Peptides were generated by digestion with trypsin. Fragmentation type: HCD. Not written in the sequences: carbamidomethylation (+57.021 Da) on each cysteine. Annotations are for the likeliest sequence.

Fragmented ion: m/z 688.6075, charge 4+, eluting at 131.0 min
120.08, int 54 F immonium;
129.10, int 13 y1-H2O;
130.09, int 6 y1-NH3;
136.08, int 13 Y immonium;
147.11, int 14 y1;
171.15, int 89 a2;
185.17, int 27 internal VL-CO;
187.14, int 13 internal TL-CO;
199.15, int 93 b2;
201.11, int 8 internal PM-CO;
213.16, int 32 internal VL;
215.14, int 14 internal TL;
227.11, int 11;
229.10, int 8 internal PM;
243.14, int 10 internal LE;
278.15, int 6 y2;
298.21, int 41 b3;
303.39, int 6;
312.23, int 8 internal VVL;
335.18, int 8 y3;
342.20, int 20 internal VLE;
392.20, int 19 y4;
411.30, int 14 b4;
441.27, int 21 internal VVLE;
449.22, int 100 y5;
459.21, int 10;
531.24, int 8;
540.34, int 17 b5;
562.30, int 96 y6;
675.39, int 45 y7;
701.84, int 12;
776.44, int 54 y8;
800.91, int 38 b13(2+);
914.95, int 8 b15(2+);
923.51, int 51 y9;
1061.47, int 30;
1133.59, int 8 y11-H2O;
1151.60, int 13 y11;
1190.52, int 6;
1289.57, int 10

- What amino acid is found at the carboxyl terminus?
  Lysine, written K.

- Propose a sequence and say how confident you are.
  VVVLEPEDKHYYQPMFTLIGGGMK, 99%

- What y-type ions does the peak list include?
  y1, y2, y3, y4, y5, y6, y7, y8, y9 and y11.

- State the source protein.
  Sulfide:quinone oxidoreductase, mitochondrial (Sqor, Q9VZF6), residues 71 to 94.